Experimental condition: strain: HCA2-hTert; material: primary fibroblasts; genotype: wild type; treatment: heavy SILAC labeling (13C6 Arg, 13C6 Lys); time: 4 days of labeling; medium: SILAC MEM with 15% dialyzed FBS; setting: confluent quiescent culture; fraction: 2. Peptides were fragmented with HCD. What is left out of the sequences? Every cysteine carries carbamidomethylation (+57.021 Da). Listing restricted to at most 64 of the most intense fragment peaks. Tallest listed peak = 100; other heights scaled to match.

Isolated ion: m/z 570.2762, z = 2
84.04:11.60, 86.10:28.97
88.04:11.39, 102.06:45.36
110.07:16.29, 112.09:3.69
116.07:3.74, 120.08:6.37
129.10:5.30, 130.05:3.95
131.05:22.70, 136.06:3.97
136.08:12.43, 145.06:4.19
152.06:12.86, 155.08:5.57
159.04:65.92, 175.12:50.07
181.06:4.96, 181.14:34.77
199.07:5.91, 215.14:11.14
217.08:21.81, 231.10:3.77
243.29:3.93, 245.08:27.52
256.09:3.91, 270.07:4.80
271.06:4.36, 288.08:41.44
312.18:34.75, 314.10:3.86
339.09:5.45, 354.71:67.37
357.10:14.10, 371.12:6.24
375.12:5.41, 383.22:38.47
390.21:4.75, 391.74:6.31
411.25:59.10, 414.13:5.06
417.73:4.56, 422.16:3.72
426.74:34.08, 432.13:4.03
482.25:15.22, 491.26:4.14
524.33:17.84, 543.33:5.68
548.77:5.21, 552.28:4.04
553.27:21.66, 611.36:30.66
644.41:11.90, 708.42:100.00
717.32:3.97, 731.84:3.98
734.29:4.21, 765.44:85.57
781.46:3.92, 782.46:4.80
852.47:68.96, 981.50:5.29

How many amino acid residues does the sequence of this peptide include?
10 residues in total.

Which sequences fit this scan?
(carb)-DESGPSIVHR
Reliability: 99%

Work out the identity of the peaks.
708.42 = y_6, 765.44 = y_7, 852.47 = y_8, 354.71 = y_6++, 159.04 = b_1, 411.25 = y_3, 175.12 = y_1, 102.06 = immonium E, 288.08 = b_2, 383.22 = y_7++, 312.18 = y_2, 426.74 = y_8++, 611.36 = y_5, 86.10 = immonium L/I, 131.05 = a_1, 217.08 = ES internal, 524.33 = y_4, 110.07 = immonium H, 482.25 = y_9-H2O++, 357.10 = b_3-H2O, 84.04 = immonium E-H2O, 88.04 = immonium D, 199.07 = ES-H2O internal, 155.08 = GP internal, 375.12 = b_3, 414.13 = b_4-H2O, 270.07 = b_2-H2O, 417.73 = y_8-H2O++, 145.06 = SG internal, 491.26 = y_9++, 432.13 = b_4, 112.09 = immonium R-NH3

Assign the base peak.
mz=708.42; ion=y_6; description=the last 6 residues (PSIVHR), charge 1+

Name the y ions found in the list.
y1, y2, y3, y4, y5, y6, y7, y8 and y9.

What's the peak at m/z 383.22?
The signal at m/z 383.22 is annotated y_7++: the last 7 residues (GPSIVHR), charge 2+.

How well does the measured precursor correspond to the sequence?
The calculated m/z is 570.2756, so the error is +1.0 ppm.